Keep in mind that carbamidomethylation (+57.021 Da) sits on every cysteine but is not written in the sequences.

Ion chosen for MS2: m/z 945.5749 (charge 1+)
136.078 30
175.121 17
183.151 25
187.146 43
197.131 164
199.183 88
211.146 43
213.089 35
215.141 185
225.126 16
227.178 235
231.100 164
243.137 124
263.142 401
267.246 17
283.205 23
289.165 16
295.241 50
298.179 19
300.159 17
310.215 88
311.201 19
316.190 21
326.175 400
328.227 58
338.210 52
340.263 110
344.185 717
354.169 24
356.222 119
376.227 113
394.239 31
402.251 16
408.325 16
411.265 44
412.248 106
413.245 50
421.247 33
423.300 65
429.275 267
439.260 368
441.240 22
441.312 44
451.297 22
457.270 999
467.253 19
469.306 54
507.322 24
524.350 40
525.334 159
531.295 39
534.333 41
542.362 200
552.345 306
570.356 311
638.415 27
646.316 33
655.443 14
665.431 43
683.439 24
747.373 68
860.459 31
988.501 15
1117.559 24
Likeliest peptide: (+42.01)-SITILIMI (99%)
PTMs: acetylation on the N-terminus; Monoisotopic mass: 944.5616 Da; Intensity explained: 67%; Backbone bonds with an ion: 5 of 7; Measured neutral mass: 944.568 Da
Assignments: internal IL-CO at 199.183, a(2) at 215.141, internal IL at 227.178, b(2) at 243.137, y(2) at 263.142, internal ITI-H2O at 310.215, a(3) at 316.190, internal ITI at 328.227, internal ILI at 340.263, b(3) at 344.185, y(3) at 376.227, a(4) at 429.275, b(4)-H2O at 439.260, internal ITIL at 441.312, b(4) at 457.270, a(5) at 542.362, b(5)-H2O at 552.345, b(5) at 570.356, a(6) at 655.443, b(6)-H2O at 665.431, b(6) at 683.439

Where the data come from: The biological material was derived from Borreliella burgdorferi. Sample conditions: strain: B31; time: stationary phase; method: Q Exactive.